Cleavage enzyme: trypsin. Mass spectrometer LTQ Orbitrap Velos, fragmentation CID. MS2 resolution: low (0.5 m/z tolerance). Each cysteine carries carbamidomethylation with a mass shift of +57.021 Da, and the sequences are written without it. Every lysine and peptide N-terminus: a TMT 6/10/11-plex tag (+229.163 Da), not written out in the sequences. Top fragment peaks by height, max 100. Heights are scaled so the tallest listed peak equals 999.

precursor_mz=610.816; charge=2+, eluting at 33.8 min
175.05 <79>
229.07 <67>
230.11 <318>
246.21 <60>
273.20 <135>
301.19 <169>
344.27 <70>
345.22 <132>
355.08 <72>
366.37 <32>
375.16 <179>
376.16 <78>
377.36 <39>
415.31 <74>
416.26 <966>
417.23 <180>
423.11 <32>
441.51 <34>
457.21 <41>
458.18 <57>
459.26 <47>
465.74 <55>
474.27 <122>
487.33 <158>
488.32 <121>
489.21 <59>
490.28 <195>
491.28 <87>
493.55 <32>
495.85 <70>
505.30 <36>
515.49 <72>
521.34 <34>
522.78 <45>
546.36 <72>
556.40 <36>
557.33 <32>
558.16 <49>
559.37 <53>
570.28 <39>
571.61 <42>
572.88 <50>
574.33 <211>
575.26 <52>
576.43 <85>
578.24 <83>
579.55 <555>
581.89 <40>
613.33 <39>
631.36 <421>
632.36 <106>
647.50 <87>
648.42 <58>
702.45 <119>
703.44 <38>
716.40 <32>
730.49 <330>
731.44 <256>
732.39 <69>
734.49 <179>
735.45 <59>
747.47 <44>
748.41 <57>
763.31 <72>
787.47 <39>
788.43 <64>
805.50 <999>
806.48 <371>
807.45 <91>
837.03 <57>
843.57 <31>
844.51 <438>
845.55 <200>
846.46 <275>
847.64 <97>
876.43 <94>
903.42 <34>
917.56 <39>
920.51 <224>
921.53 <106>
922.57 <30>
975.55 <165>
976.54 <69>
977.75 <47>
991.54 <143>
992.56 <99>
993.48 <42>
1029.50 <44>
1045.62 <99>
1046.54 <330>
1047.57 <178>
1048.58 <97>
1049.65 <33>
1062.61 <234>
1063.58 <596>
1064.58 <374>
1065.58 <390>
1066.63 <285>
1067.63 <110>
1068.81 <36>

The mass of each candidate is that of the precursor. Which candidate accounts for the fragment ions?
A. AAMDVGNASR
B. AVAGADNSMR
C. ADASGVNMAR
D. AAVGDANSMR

ADASGVNMAR, candidate C.

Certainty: 99%
Fragment assignments: y8 805.50, b2 416.26, b7 844.51, b5 631.36, y8 isotope 806.48, b9 1046.54, b6 730.49, y9 920.51, b4 574.33, b7 isotope 845.55, b2 isotope 417.23, y7 734.49, b9 isotope 1047.57, b1 301.19, b8 975.55, b3 487.33, a1 273.20, y4-NH3 474.27, a6 702.45, b5 isotope 632.36, y9 isotope 921.53, y6 647.50, y4 491.28, a4 546.36, b8 isotope 976.54, y8-NH3 788.43, y2 246.21, y7 isotope 735.45, b4 isotope 575.26, b9-NH3 1029.50, b5-H2O 613.33, y8-H2O 787.47, b4-H2O 556.40, y9-NH3 903.42, y7-H2O 716.40